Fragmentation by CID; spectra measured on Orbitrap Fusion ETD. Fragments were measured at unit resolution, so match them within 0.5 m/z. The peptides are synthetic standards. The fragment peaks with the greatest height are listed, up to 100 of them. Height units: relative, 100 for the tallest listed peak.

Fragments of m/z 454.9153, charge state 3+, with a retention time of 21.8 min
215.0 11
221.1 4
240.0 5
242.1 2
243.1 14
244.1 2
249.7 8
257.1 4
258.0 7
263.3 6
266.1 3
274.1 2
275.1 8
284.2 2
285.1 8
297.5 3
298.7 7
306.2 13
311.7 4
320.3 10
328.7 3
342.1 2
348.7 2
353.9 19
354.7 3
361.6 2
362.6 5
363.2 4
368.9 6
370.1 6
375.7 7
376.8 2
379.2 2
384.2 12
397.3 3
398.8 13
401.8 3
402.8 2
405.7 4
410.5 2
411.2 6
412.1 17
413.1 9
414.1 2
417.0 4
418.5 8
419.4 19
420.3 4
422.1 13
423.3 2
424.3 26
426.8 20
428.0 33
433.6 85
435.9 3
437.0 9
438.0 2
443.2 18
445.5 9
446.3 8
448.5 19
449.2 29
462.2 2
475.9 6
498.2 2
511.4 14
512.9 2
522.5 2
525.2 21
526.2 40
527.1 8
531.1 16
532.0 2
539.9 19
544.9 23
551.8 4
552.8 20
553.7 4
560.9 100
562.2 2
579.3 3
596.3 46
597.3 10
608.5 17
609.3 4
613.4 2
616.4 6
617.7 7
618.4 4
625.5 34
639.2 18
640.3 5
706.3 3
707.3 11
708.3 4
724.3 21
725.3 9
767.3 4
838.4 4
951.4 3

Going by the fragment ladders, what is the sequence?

A neutral mass of 1361.724 Da follows from the precursor at m/z 454.9153 with charge 3+.

For the y series, read from the C-terminus and start from water plus a proton (19.018):
y2 275.1: +256.1 = a gap consistent with K/Q + K/Q
y3 412.1: +137.0 = H
y4 525.2: +113.1 = L/I
y5 596.3: +71.1 = A
y6 724.3: +128.0 = K/Q
From the final y ion to the whole peptide (MH+): 638.4 = an open gap

Beginning at a proton (1.007), read the b ions from the N-terminus:
b2 285.1: +284.1 = maybe F + H, or H + M(+15.99), or K/Q + R; order not shown
b4 526.2: +241.1 = maybe K/Q + L/I; order not shown
b5 639.2: +113.0 = L/I
b6 767.3: +128.1 = K/Q
b7 838.4: +71.1 = A
b8 951.4: +113.0 = L/I
Final b -> MH+ less water: 393.3 = an open gap

Putting the steps together: [284.1][241.1]L(K/Q)ALH[256.1]. This is not a full sequence. L is written for L/I.

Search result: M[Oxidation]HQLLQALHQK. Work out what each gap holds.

- M[Oxidation]H: calculated 284.094, observed 284.1
- QL: calculated 241.143, observed 241.1
- QK: calculated 256.154, observed 256.1
Peptide mass: 1361.724 Da (calculated).

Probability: 98%
Matched peaks: y5 596.3 | b4 526.2 | b9++ 544.9 | y6 724.3 | y4 525.2 | y7++ 419.4 | y9++ 539.9 | b5 639.2 | y10++ 608.5 | y3 412.1 | b6++ 384.2 | y6-NH3 707.3 | b5++ 320.3 | y5 isotope 597.3 | y6 isotope 725.3 | b4 isotope 527.1 | y2 275.1 | b2 285.1 | y2-NH3 258.0 | y5++ 298.7 | y6++ 362.6 | b5 isotope 640.3 | b7 838.4 | y6-NH3 isotope 708.3 | b6 767.3 | b8 951.4